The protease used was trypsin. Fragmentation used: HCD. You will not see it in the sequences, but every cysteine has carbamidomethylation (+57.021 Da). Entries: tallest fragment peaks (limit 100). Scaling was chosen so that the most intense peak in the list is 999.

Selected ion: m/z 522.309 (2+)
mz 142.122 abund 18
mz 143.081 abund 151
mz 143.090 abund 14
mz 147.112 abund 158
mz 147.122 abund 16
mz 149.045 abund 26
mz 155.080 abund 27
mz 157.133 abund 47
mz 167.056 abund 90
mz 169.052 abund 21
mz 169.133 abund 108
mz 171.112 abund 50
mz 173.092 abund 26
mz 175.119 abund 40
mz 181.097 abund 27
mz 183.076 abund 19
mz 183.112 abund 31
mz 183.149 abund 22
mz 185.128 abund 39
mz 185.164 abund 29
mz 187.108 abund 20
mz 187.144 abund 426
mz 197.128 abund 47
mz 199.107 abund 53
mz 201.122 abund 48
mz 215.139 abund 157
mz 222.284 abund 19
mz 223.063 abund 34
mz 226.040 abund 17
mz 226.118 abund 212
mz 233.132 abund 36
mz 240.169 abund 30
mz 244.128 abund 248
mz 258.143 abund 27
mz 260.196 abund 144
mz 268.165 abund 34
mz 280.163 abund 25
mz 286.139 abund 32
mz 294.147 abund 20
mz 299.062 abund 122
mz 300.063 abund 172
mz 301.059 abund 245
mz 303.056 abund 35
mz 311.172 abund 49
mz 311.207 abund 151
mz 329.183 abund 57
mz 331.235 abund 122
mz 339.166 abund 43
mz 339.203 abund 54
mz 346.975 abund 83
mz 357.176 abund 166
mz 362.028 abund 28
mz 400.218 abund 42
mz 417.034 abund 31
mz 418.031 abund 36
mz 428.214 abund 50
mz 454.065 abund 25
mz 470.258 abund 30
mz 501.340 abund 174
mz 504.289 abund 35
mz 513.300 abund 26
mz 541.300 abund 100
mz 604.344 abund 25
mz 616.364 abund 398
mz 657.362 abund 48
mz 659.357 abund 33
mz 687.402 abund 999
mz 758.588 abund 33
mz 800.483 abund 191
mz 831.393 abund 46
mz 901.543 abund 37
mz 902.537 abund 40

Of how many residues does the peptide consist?
Number of residues: 11.

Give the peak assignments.
687.402 → y7
187.144 → int(TI-CO)
616.364 → y6
244.128 → b3
226.118 → b3-H2O
800.483 → y8
501.340 → y5
357.176 → int(IADG)
147.112 → y1
215.139 → int(TI)
143.081 → b2
260.196 → y2
331.235 → y3
339.203 → b4-H2O
171.112 → int(GI)
157.133 → int(IA-CO)
197.128 → int(TI-H2O)
185.128 → int(IA)
286.139 → int(DGI)
155.080 → int(AT-H2O)
513.300 → precursor-H2O²⁺
173.092 → int(AT)

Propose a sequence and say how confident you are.
1. AATIADGIAIK	confident, 99%

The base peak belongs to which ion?
m/z: 687.402 | Ion: y7 | Description: the last 7 residues (ADGIAIK), charge 1+

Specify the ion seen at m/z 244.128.
The peak at m/z 244.128 is b3: the first 3 residues (AAT), charge 1+.